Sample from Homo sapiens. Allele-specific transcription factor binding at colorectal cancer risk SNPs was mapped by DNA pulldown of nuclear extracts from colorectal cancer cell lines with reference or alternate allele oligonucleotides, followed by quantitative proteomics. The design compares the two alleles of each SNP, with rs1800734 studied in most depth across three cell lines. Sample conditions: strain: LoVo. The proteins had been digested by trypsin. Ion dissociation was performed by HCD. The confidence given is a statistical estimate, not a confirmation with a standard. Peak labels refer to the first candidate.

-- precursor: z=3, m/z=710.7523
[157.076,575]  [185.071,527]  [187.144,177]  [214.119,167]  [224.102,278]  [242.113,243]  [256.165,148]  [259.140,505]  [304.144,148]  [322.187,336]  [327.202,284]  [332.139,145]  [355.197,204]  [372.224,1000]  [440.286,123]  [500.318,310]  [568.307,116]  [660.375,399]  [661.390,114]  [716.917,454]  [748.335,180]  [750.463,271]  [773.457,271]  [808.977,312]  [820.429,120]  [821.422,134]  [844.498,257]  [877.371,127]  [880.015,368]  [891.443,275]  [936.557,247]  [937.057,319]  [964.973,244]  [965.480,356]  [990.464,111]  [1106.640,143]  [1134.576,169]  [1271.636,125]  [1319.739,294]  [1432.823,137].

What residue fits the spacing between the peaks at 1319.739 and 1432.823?
Spacing 113.084 -> leucine or isoleucine (L/I), residue mass 113.084.

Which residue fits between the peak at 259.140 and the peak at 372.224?
The interval measures 113.084 and matches leucine or isoleucine (L/I), residue mass 113.084.

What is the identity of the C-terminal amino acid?
K = lysine.

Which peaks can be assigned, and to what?
* 214.12 = int. AAA
* 242.11 = b2-NH3
* 256.17 = int. LAA
* 259.14 = b2
* 327.20 = int. LAAA
* 355.20 = b3-NH3
* 372.22 = b3
* 500.32 = y5
* 568.31 = b6-NH3
* 660.38 = y13++
* 716.92 = y14++
* 750.46 = y7
* 773.46 = y15++
* 808.98 = y16++
* 844.50 = y17++
* 880.02 = b17++
* 936.56 = y19++
* 937.06 = y19++ isotope
* 1106.64 = y10
* 1319.74 = y13
* 1432.82 = y14

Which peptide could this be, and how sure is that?
[+43.0058]-SKLAAAILGGVDQIHIKPGAK
How sure: fairly confident
Also possible: SK[+43.0058]LAAAILGGVDQIHIKPGAK [doubtful]
The site of the modification is ambiguous.

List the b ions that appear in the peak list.
b2, b3 and b17.

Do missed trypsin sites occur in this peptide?
The number of missed sites is 1: after K2.

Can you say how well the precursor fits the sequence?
+1.4 ppm, based on a calculated m/z of 710.7513.

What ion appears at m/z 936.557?
For m/z 936.557, the assignment is y19++: the last 19 residues (LAAAILGGVDQIHIKPGAK), charge 2+.